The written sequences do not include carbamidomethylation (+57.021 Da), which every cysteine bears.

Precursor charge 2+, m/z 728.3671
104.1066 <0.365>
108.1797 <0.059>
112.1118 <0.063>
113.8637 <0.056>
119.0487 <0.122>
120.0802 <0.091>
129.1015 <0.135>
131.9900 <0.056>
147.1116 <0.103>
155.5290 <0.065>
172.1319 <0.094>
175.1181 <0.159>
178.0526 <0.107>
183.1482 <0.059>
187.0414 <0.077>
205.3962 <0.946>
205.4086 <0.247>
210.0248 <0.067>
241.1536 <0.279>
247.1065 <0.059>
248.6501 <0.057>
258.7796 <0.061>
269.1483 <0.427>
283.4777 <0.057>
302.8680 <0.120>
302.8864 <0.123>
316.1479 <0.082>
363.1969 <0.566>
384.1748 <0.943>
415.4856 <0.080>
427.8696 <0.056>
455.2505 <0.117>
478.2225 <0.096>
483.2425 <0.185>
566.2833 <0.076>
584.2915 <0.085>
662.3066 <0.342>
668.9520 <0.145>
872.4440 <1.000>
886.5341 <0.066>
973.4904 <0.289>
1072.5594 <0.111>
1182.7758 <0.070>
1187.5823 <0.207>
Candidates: {"[Delta:H(2)C(2)]-IEDVTPIPSDSTR": "highly likely, 85%", "other": "less likely, 15%"}
Mods: an acetaldehyde adduct on the N-terminus; Share of listed intensity explained: 59%; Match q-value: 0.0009; Protein match: Small ribosomal subunit protein uS11 (Rps14, P62264); Location: 129-141; Order taken from the database: I1-E2, P6-I7, P8-S9, S11-T12
Peaks accounted for: {"175.1181": "y1", "363.1969": "y3", "478.2225": "y4", "662.3066": "y6", "872.4440": "y8", "973.4904": "y9", "1072.5594": "y10", "1187.5823": "y11", "269.1483": "b2", "384.1748": "b3", "483.2425": "b4", "584.2915": "b5", "566.2833": "b5-H2O", "112.1118": "a1", "241.1536": "a2", "455.2505": "a4", "316.1479": "internal-DVT"}

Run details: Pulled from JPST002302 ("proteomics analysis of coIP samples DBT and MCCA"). In terms of species, the sample is from Mus musculus. The sample: treatment: anti-DBT antibody pull-down. Proteolysis was carried out with trypsin. Acquired on Q Exactive with HCD.